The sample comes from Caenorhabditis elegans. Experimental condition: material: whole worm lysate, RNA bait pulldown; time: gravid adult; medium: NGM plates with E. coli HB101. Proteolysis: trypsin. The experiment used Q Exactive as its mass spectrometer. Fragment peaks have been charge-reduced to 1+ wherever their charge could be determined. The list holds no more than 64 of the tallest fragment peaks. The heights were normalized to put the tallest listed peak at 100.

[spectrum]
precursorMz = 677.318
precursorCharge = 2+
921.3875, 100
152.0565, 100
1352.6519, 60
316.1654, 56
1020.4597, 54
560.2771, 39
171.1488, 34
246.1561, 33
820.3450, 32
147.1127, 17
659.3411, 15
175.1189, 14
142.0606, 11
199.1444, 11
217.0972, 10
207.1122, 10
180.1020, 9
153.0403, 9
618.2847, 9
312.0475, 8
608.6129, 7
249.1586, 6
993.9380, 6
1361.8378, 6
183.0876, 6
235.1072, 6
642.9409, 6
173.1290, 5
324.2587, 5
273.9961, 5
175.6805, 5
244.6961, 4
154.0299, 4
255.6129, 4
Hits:
  FSVVTSDEQDAR, probability 99%
Mods: none
Calculated monoisotopic mass: 1352.6208 Da
Cleavages seen: 7 of 11
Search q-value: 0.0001
Protein: C-type lectin domain-containing protein (clec-79, Q20528)
Protein positions: 61-72
Assigned peaks:
  175.12 y(1)
  246.16 y(2)
  618.28 y(5)
  820.35 y(7)
  921.39 y(8)
  1020.46 y(9)
  235.11 b(2)
  217.10 b(2)-H2O
  316.17 b(3)-H2O
  207.11 a(2)
  171.15 internal VV-CO
  199.14 internal VV